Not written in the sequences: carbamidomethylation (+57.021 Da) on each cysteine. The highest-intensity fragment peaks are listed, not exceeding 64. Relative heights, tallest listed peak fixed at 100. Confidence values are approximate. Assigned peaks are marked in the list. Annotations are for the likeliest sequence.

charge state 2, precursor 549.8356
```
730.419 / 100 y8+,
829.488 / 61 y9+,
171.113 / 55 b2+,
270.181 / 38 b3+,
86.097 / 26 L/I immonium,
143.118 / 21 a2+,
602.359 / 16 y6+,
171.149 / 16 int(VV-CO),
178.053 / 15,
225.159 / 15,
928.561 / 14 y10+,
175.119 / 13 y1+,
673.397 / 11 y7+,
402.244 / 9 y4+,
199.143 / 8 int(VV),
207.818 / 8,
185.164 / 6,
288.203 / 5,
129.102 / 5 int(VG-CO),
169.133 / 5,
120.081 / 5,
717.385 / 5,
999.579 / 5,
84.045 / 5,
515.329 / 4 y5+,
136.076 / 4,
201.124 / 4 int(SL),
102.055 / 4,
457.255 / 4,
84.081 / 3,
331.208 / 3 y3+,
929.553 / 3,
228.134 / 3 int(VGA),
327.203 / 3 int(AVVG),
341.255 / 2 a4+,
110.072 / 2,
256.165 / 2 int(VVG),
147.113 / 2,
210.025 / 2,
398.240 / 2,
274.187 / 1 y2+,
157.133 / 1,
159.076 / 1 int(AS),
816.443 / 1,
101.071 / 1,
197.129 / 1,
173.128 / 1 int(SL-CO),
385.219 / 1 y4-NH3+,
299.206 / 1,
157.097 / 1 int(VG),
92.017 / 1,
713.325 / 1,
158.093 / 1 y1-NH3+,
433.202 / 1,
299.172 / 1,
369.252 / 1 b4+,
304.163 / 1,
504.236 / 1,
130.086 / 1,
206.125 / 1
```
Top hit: VAVVGASLAGVR (very high, 99%)
Mods: none | Chemical formula: C48H87N15O14 | Monoisotopic mass: 1097.6557 Da | Mass error: +0.9 ppm | Backbone bonds with an ion: 10 of 11 | Residues the ladder does not order: V1-A2

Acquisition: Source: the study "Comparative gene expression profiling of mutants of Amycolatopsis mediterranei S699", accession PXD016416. The sample is from Amycolatopsis mediterranei S699. Experimental condition: material: cells. Protease used: trypsin. Note that the instrument was Q Exactive.